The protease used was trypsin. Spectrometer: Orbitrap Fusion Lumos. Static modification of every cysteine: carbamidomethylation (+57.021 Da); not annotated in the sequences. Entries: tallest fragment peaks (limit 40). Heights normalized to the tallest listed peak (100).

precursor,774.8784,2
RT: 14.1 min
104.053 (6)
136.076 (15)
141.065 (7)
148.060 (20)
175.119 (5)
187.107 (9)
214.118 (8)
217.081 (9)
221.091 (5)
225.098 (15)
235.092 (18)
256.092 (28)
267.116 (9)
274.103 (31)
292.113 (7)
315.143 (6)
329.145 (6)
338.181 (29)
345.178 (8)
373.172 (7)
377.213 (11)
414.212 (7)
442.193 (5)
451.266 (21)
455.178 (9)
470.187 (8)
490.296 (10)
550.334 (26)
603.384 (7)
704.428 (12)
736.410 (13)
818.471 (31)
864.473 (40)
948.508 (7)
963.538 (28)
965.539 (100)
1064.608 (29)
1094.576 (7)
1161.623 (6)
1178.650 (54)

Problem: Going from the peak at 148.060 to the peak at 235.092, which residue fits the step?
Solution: The two peaks differ by 87.032; this matches serine (S), residue mass 87.032.

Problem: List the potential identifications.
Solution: SHLIVWQVMYGSE 0.99

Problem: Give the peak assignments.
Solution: 104.053 is imm(M), 136.076 is imm(Y), 148.060 is y1, 217.081 is y2-H2O, 221.091 is YG internal, 225.098 is b2, 235.092 is y2, 274.103 is y3-H2O, 292.113 is y3, 315.143 is WQ internal, 338.181 is b3, 414.212 is VWQ internal, 451.266 is b4, 455.178 is y4, 550.334 is b5, 736.410 is b6, 864.473 is b7, 963.538 is b8, 1094.576 is b9

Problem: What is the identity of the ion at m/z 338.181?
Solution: The peak at m/z 338.181 comes from b3, that is, the first 3 residues (SHL), charge 1+.